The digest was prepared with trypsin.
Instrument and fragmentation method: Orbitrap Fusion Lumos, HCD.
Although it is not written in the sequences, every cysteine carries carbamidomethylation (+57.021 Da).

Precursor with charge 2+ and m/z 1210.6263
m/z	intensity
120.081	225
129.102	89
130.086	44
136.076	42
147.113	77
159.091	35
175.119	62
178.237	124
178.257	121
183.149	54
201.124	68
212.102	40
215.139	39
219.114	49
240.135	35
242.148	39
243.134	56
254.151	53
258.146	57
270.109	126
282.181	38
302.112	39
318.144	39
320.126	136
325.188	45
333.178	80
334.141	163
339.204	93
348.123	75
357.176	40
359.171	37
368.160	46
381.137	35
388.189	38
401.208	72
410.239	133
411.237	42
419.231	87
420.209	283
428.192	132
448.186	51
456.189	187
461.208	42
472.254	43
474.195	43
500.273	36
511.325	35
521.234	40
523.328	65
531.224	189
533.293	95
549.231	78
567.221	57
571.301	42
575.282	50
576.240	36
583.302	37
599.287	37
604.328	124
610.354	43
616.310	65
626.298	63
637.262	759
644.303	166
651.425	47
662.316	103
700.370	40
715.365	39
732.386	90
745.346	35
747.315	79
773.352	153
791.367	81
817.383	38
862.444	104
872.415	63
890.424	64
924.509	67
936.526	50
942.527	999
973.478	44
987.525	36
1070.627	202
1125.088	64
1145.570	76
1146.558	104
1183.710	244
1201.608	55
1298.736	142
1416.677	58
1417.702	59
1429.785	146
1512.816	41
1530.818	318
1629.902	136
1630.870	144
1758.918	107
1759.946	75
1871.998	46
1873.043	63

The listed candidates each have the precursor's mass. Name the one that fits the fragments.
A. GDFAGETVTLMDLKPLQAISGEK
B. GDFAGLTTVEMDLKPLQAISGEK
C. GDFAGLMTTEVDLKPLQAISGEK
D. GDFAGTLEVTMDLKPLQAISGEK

Option D, GDFAGTLEVTMDLKPLQAISGEK. Matches (b and y ions) = 13 for A, 16 for B, 12 for C and 22 for D.

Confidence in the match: secure, 99%
Peak annotations: F immonium = 120.081; y(1)-H2O = 129.102; y(1)-NH3 = 130.086; y(1) = 147.113; internal-VT = 201.124; internal-TL = 215.139; internal-FA = 219.114; internal-LQ = 242.148; internal-LE = 243.134; y(2)-H2O = 258.146; b(3)-H2O = 302.112; b(3) = 320.126; y(3) = 333.178; internal-DFA = 334.141; internal-PLQ = 339.204; internal-TMD = 348.123; internal-PLQA = 410.239; y(4) = 420.209; b(5) = 448.186; internal-EVTM = 461.208; a(6) = 521.234; internal-PLQAI = 523.328; b(6)-H2O = 531.224; y(5) = 533.293; b(6) = 549.231; y(6) = 604.328; internal-PLQAIS = 610.354; b(7)-H2O = 644.303; b(7) = 662.316; y(7)-NH3 = 715.365; y(7) = 732.386; b(8)-H2O = 773.352; b(8) = 791.367; b(9)-H2O = 872.415; b(9) = 890.424; y(9)-H2O = 924.509; y(17)^2 = 936.526; y(9) = 942.527; b(10)-H2O = 973.478; y(10) = 1070.627; y(11) = 1183.710; prec-H2O^2 = 1201.608; y(12) = 1298.736; y(13) = 1429.785; y(14)-H2O = 1512.816; y(14) = 1530.818; y(15) = 1629.902; y(16) = 1758.918; y(17) = 1871.998